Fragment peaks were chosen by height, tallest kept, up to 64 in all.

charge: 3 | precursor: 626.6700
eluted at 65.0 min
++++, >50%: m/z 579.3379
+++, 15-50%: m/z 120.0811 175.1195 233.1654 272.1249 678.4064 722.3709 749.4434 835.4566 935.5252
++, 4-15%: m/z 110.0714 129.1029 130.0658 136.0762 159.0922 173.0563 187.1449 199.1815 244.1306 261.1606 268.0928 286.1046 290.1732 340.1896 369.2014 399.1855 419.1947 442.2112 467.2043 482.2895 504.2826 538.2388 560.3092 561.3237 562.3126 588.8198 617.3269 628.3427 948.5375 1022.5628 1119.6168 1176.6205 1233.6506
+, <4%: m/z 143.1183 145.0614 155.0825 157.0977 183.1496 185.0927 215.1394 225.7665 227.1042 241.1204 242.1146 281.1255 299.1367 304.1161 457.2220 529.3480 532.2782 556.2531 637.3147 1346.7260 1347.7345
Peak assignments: {"y_1 +R": 175.1195, "y_3 +GH": 369.2014, "y_4 +L": 482.2895, "y_5 +P": 579.3379, "y_5++": 290.1732, "y_6 +V": 678.4064, "y_7 +A": 749.4434, "y_8 +W": 935.5252, "y_9 +S": 1022.5628, "y_10 +P": 1119.6168, "y_10++": 560.3092, "y_11 +G": 1176.6205, "y_11++": 588.8198, "y_12 +G": 1233.6506, "y_12++": 617.3269, "y_13 +L": 1346.7260, "b_2 +DG": 173.0563, "b_3 +V": 272.1249, "b_4 +F": 419.1947, "b_5 +L": 532.2782, "y_5-NH3": 562.3126, "a_2": 145.0614, "a_3": 244.1306, "a_5": 504.2826, "int. GV-CO": 129.1029, "int. GP": 155.0825, "int. GV": 157.0977, "int. PS": 185.0927, "int. FL-CO": 233.1654, "int. GPS": 242.1146, "int. FL": 261.1606, "int. GGPS": 299.1367, "int. PSWA": 442.2112, "imm(H)": 110.0714, "imm(F)": 120.0811, "imm(W)": 159.0922, "y_13 isotope": 1347.7345}
Peptide call: DGVFLLGGPSWAVPLGHR
Confidence in the match: confident
Molecular formula: C88H132N24O22
Mass error: -3.5 ppm
Intensity explained: 76%
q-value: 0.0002
Stretches of unproven order: D1-G2, G16-H17

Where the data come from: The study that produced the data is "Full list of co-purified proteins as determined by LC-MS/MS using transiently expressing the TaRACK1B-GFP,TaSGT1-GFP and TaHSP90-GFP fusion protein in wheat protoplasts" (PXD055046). The sample is from Triticum aestivum. Conditions of this sample: material: protoplasts; genotype: transient expression of TaSGT1-GFP; treatment: bait TaSGT1-GFP; time: 16 h after transfection; extract: immunoprecipitation eluate. Protease for the digest: trypsin. Dissociation method: HCD.